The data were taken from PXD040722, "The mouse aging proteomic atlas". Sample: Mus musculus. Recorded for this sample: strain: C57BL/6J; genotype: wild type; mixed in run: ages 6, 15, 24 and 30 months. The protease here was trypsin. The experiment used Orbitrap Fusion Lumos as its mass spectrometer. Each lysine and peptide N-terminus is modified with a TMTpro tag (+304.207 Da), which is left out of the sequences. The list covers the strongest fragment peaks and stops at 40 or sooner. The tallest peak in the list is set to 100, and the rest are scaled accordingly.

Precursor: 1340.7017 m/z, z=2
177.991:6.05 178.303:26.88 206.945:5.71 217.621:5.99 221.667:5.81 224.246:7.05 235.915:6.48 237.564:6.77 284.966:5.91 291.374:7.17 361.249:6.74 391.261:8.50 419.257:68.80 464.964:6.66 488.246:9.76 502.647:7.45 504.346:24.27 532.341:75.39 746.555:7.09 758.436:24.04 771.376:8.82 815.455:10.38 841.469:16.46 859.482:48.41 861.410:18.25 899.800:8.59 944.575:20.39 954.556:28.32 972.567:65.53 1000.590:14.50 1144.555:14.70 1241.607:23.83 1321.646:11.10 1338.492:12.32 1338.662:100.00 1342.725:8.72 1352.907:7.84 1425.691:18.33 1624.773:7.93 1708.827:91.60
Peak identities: 488.25 y4 | 861.41 y9 | 1144.56 y12 | 1241.61 y13 | 1338.66 y14 | 1425.69 y15 | 1708.83 y17 | 419.26 b1 | 532.34 b2 | 758.44 b4 | 859.48 b5 | 972.57 b6 | 1342.73 b9 | 1321.65 y14-NH3 | 841.47 b5-H2O | 954.56 b6-H2O | 391.26 a1 | 504.35 a2 | 944.58 a6
Rank 1: NLPETIPWSPPPSVGASGTPESR
Reliability: 0.99
Mods: only the fixed ones
Source protein: Serine/threonine-protein kinase N1 (Pkn1, P70268)
Species: Mus musculus
Order not shown by the fragments: P3-E4, P7-W8, P12-V14, G15-T19, P20-R23